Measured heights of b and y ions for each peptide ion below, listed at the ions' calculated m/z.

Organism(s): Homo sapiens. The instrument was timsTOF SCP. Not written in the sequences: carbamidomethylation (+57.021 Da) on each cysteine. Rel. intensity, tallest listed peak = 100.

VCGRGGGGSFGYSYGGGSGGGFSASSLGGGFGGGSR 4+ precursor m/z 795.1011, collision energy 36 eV
1242.532 = 27 (b13) / 1196.565 = 30 (y14) / 1157.483 = 42 (b26++) / 1113.967 = 70 (b25++) / 1038.496 = 36 (y12)
991.416 = 48 (b22++) / 917.882 = 78 (b21++) / 864.432 = 12 (y10) / 788.347 = 20 (b9) / 751.348 = 27 (y9)
731.812 = 78 (b15++) / 694.327 = 44 (y8) / 580.284 = 100 (y6) / 578.254 = 64 (b12++) / 433.215 = 50 (y5)

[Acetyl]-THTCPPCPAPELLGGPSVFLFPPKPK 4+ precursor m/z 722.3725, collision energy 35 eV
1290.524 = 29 (b11) / 1256.740 = 37 (y11) / 1072.655 = 6 (y9) / 996.072 = 47 (y19++) / 973.587 = 21 (y8)
912.027 = 100 (y17++) / 826.519 = 42 (y7) / 713.434 = 54 (y6) / 685.895 = 46 (y13++) / 657.384 = 42 (y12++)
566.366 = 82 (y5) / 469.313 = 35 (y4) / 372.261 = 51 (y3) / 357.221 = 43 (y6++)

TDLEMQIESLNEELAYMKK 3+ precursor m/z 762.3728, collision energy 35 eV
1092.532 = 46 (y18++) / 1035.018 = 83 (y17++) / 1011.518 = 32 (y8) / 978.476 = 98 (y16++) / 913.955 = 63 (y15++)
882.475 = 22 (y7) / 848.435 = 88 (y14++) / 831.392 = 77 (b7) / 784.405 = 100 (y13++) / 753.433 = 46 (y6)
727.863 = 73 (y12++) / 590.249 = 13 (b5) / 569.312 = 81 (y4) / 563.284 = 76 (y9++) / 459.209 = 55 (b4)
330.166 = 77 (b3) / 217.082 = 43 (b2)

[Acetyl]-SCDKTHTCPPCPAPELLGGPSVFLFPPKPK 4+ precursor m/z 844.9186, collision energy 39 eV
1202.540 = 9 (b22++) / 1072.655 = 20 (y9) / 1032.453 = 43 (b18++) / 1003.942 = 51 (b17++) / 996.072 = 65 (y19++)
973.587 = 26 (y8) / 947.400 = 62 (b16++) / 912.027 = 46 (y17++) / 890.858 = 81 (b15++) / 826.519 = 42 (y7)
777.810 = 92 (b13++) / 713.434 = 35 (y6) / 693.765 = 65 (b11++) / 685.895 = 63 (y13++) / 657.384 = 35 (y12++)
566.366 = 100 (y5) / 516.697 = 56 (b8++) / 487.297 = 65 (y8++) / 469.313 = 39 (y4)

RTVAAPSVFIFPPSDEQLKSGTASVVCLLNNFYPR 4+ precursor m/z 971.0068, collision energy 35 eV
1420.208 = 15 (y25++) / 1196.588 = 36 (y9) / 1189.673 = 20 (b11) / 1042.604 = 34 (b10) / 929.520 = 43 (b9)
810.389 = 7 (y6) / 793.422 = 69 (b15++) / 782.452 = 100 (b8) / 696.346 = 27 (y5) / 648.332 = 77 (y10++)
595.340 = 46 (b11++) / 521.806 = 62 (b10++) / 462.240 = 34 (y7++) / 435.235 = 52 (y3) / 272.172 = 66 (y2)

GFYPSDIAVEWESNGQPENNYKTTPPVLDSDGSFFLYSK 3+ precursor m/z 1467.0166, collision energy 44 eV
1310.134 = 56 (y23++) / 1265.584 = 34 (b11) / 1150.542 = 86 (y10) / 950.462 = 100 (b9) / 851.393 = 56 (b8)
780.356 = 55 (b7) / 667.272 = 65 (b6)

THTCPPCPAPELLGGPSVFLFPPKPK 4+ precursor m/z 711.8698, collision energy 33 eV
912.027 = 48 (y17++) / 794.866 = 100 (b15++) / 742.437 = 75 (y14++) / 713.434 = 65 (y6) / 685.895 = 50 (y13++)
566.366 = 91 (y5)

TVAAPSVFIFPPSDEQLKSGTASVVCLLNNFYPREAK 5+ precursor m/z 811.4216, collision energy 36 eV
886.503 = 22 (b9) / 773.419 = 46 (b8) / 626.328 = 55 (y10++) / 600.346 = 18 (y5) / 201.123 = 100 (b2)